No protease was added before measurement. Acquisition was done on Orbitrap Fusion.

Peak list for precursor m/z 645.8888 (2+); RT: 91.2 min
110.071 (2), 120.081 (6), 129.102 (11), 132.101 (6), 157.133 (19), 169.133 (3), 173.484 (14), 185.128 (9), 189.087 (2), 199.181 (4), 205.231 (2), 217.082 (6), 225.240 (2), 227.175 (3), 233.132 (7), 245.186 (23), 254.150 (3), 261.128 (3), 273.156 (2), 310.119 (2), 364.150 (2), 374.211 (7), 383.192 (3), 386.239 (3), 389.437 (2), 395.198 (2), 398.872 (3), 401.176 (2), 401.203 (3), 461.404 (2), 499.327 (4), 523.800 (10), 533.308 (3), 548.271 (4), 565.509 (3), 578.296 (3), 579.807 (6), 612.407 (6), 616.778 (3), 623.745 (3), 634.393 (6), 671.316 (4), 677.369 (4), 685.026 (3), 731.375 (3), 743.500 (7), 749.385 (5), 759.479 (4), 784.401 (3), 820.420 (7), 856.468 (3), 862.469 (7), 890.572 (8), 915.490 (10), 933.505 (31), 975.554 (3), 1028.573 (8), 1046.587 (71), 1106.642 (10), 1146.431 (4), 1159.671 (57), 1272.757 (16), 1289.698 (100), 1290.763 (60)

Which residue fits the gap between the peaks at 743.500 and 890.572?
Spacing 147.072 -> phenylalanine (F), residue mass 147.068.

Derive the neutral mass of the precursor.
M = (m/z − 1.00728) × 2 = 1289.763 Da.

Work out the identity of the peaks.
y1+ 132.101 | y2+ 245.186 | y7+ 743.500 | y8+ 890.572 | y10+ 1106.642 | b2+ 185.128 | b4+ 401.203 | b5+ 548.271 | b8+ 820.420 | b9+ 933.505 | b10+ 1046.587 | b10++ 523.800 | b11+ 1159.671 | y2-H2O+ 227.175 | b3-H2O+ 254.150 | b4-H2O+ 383.192 | b9-H2O+ 915.490 | b10-H2O+ 1028.573 | a2+ 157.133 | prec+ 1290.763 | internal-SE-CO 189.087 | internal-SE 217.082 | internal-GSK 273.156 | internal-SEF 364.150 | internal-GSKI 386.239 | imm F 120.081

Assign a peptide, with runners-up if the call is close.
ALSEFGSKIILL
Reliability: 99%
Also possible: none close

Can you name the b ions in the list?
b2, b4, b5, b8, b9, b10 and b11.

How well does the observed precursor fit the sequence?
With a calculated m/z of 645.8870, the error comes to +2.8 ppm.

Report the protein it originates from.
Cytoskeleton-associated protein 5 (CKAP5, Q14008), residues 151 to 162.